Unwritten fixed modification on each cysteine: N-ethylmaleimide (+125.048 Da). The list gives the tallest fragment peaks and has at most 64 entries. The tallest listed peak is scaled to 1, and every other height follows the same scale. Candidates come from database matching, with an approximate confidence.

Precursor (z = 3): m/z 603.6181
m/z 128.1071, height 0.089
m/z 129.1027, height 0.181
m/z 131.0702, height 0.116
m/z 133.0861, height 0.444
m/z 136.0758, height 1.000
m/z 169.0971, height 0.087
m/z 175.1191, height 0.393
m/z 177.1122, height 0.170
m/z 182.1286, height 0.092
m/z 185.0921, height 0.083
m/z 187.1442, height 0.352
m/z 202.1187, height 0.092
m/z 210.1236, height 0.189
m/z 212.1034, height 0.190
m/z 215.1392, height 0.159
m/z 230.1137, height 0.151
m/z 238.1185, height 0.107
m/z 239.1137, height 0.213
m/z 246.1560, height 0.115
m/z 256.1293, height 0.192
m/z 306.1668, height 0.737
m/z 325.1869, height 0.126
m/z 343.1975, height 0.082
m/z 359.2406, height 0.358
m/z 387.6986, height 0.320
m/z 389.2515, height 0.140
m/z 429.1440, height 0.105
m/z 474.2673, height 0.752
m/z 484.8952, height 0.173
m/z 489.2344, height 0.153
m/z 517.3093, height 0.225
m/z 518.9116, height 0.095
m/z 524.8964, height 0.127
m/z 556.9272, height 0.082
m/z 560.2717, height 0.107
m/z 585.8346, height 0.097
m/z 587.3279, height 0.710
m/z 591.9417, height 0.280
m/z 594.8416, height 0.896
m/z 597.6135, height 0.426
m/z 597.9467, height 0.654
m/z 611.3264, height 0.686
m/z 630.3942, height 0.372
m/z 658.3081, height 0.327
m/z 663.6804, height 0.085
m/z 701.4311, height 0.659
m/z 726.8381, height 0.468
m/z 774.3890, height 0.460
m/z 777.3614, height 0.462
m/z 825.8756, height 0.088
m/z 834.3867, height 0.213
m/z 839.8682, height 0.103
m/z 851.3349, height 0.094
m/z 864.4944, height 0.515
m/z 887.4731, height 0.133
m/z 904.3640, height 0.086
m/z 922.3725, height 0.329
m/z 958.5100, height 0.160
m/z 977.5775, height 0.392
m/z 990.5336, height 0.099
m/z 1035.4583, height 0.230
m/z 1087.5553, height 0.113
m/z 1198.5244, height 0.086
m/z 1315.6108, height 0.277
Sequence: (ac)-VNTHCEALYHDIAR
Probability correct: 70%
Peaks accounted for:
136.0758  Imm-Y
175.1191  y1
238.1185  b2-H2O
239.1137  internal TH
246.1560  y2
256.1293  b2
306.1668  y5(2+)
359.2406  y3
387.6986  y6(2+)
429.1440  internal CEA
474.2673  y4
484.8952  y11(3+)
597.6135  p-H2O(3+)
597.9467  p-NH3(3+)
611.3264  y5
658.3081  y10(2+)
726.8381  y11(2+)
774.3890  y6
777.3614  y12(2+)
825.8756  y13-NH3(2+)
834.3867  y13(2+)
851.3349  b6
887.4731  y7
904.3640  b7-H2O
922.3725  b7
958.5100  y8
1035.4583  b8
1087.5553  y9
1198.5244  b9
1315.6108  y10

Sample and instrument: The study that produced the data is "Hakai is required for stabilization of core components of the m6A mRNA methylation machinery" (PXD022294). Sample: Drosophila melanogaster. Recorded for this sample: strain: S2R+; material: cells; genotype: control knockdown (lacZ dsRNA). The protease here was trypsin. MS instrument: Q Exactive Plus | fragmentation: HCD.